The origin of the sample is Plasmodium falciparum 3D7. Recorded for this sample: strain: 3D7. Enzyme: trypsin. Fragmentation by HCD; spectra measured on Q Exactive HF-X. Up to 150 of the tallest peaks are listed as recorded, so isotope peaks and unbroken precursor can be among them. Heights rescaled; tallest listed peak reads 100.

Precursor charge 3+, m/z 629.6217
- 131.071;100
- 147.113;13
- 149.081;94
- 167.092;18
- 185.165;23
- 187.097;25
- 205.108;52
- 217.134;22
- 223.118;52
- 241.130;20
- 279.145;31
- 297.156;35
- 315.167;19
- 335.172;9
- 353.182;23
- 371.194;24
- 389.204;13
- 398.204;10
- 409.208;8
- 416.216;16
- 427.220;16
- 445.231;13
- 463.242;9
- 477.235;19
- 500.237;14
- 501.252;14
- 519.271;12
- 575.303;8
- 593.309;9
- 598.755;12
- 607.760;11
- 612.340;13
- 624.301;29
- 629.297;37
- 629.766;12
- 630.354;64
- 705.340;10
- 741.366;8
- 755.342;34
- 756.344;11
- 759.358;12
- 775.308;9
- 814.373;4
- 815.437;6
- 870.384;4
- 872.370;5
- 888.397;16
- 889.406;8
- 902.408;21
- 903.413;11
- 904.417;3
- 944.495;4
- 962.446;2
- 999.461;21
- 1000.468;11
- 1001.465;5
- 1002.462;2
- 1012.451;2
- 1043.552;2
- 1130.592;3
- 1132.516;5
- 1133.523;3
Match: IGKESDEEPFMFSENK - probable
Theoretical neutral mass: 1885.8404 Da
Precursor error: +1.5 ppm
Intensity explained: 22%
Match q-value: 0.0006
Species: Plasmodium falciparum
Observed mass: 1885.843 Da
Labelled peaks: 147.11 -> y(1), 477.24 -> y(4), 500.24 -> y(8)²⁺, 624.30 -> y(5), 755.34 -> y(6), 756.34 -> y(6)+i, 759.36 -> b(7), 870.38 -> b(8)-H2O, 888.40 -> b(8), 889.41 -> b(8)+i, 902.41 -> y(7), 903.41 -> y(7)+i, 904.42 -> y(7)+2i, 999.46 -> y(8), 1000.47 -> y(8)+i, 1001.47 -> y(8)+2i, 1002.46 -> y(8)+3i, 1132.52 -> b(10), 1133.52 -> b(10)+i